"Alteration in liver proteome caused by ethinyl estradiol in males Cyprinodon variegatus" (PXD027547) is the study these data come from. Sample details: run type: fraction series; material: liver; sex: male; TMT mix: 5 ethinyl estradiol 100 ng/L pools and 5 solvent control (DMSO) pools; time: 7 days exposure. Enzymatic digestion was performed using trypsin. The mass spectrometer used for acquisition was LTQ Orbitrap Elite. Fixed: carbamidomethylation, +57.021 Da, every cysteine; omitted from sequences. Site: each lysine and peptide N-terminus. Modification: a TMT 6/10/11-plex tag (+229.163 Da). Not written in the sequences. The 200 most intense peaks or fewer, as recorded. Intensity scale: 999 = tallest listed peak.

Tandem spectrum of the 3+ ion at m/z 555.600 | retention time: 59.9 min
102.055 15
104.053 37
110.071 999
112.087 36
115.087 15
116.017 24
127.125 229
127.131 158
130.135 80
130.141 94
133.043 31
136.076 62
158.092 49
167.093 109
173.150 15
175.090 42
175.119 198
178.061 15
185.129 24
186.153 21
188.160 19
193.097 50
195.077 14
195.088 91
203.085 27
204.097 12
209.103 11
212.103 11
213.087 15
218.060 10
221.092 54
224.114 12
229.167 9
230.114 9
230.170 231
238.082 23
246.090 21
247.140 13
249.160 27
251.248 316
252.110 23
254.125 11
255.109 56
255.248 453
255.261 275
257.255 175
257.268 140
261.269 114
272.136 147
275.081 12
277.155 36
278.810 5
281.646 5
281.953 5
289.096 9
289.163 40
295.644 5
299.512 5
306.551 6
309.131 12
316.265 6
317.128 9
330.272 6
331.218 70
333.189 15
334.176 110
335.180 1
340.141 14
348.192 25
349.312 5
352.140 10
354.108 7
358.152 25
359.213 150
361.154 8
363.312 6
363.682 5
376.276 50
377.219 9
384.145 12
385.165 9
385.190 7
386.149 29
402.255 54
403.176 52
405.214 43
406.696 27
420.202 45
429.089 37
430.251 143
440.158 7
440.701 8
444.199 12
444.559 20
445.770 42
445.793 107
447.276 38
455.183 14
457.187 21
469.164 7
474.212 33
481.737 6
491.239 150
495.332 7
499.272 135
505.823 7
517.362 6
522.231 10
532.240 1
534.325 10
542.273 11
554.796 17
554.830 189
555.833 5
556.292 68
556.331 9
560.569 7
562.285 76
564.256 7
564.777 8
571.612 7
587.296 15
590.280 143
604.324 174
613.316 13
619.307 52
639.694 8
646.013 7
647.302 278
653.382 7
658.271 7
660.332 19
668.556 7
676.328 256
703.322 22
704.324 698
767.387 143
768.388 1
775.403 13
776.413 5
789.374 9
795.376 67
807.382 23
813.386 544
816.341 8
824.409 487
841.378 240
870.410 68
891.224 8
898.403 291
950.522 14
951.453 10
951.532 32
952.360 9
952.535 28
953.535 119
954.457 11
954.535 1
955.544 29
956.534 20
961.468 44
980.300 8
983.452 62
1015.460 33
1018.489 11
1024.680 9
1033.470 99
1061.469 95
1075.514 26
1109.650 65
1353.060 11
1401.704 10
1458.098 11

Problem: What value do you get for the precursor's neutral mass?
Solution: 1663.778 Da, which is the difference m/z − 1.00728 multiplied by 3.

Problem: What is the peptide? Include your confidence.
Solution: EACGGHGYLAMNR
Confidence: 0.99
Next best: none found

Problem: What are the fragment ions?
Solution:
| m/z | ion |
|---|---|
| 102.055 | Imm-E |
| 104.053 | Imm-M |
| 110.071 | Imm-H |
| 112.087 | Imm-R-NH3 |
| 127.125 | tag reporter |
| 127.131 | tag reporter |
| 130.135 | tag reporter |
| 130.141 | tag reporter |
| 133.043 | Imm-C(cam) |
| 136.076 | Imm-Y |
| 158.092 | y1-NH3 |
| 167.093 | internal GH-CO |
| 175.090 | internal AM-CO |
| 175.119 | y1 |
| 185.129 | internal LA |
| 193.097 | internal GY-CO |
| 195.088 | internal GH |
| 203.085 | internal AM |
| 218.060 | internal CG |
| 221.092 | internal GY |
| 230.170 | tag ion |
| 246.090 | internal MN |
| 249.160 | internal YL-CO |
| 252.110 | internal GGH |
| 272.136 | y2-NH3 |
| 275.081 | internal CGG |
| 277.155 | internal YL |
| 289.096 | internal ACG |
| 289.163 | y2 |
| 309.131 | internal GGHG |
| 317.128 | internal AMN |
| 331.218 | a1 |
| 334.176 | internal GYL |
| 335.180 | internal GYL 13C |
| 348.192 | internal YLA |
| 358.152 | internal HGY |
| 359.213 | b1 |
| 402.255 | a2 |
| 403.176 | y3-NH3 |
| 405.214 | internal GYLA |
| 420.202 | y3 |
| 430.251 | b2 |
| 440.701 | b7-H2O++ |
| 474.212 | y4-NH3 |
| 491.239 | y4 |
| 522.231 | b8-H2O++ |
| 562.285 | a3 |
| 587.296 | y5-NH3 |
| 590.280 | b3 |
| 604.324 | y5 |
| 619.307 | a4 |
| 647.302 | b4 |
| 676.328 | a5 |
| 704.324 | b5 |
| 767.387 | y6 |
| 768.388 | y6 13C |
| 807.382 | y7-NH3 |
| 813.386 | a6 |
| 824.409 | y7 |
| 841.378 | b6 |
| 870.410 | a7 |
| 898.403 | b7 |
| 961.468 | y8 |
| 1018.489 | y9 |
| 1033.470 | a8 |
| 1061.469 | b8 |
| 1075.514 | y10 |